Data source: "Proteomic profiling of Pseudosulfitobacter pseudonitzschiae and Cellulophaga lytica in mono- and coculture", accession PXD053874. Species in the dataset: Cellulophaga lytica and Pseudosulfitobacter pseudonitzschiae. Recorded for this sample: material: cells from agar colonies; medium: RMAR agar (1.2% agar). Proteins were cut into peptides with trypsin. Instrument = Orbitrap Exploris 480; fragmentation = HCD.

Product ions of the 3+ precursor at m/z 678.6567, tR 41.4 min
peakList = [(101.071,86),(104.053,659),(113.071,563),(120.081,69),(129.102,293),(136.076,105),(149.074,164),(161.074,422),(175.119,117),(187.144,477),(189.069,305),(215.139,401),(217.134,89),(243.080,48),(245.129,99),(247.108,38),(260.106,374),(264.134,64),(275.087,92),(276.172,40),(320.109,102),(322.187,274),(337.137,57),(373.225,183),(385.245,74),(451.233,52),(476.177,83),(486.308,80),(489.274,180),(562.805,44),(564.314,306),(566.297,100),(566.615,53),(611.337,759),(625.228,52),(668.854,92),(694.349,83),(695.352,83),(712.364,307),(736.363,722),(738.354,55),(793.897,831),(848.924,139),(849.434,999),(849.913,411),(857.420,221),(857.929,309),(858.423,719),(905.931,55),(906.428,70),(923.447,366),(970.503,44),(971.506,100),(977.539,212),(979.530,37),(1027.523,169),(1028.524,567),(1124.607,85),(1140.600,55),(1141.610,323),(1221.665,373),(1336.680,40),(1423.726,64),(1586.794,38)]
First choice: GMMQYSDPFKIGDLEFR (99%)
Formula: C91H136N22O27S2 | Calculated monoisotopic mass: 2032.9387 Da | Error: +4.7 ppm | Intensity explained: 55% | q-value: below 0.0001 | Taxon: Cellulophaga lytica | Order not shown by the fragments: G1-M2, K10-I11, G12-D13
Annotation:
101.071 Q immonium
104.053 M immonium
120.081 F immonium
136.076 Y immonium
161.074 a2
175.119 y1
189.069 b2
217.134 int. PF-CO
245.129 int. PF
260.106 int. MQ
276.172 int. FK
320.109 b3
322.187 y2
373.225 int. PFK
451.233 y3
486.308 int. PFKI
489.274 y8 2+
562.805 y9 2+
564.314 y4
611.337 y10 2+
668.854 y11 2+
712.364 y12 2+
736.363 y6
793.897 y13 2+
848.924 y14-H2O 2+
857.929 y14 2+
923.447 y15 2+
977.539 y8
1124.607 y9
1221.665 y10
1336.680 y11
1423.726 y12
1586.794 y13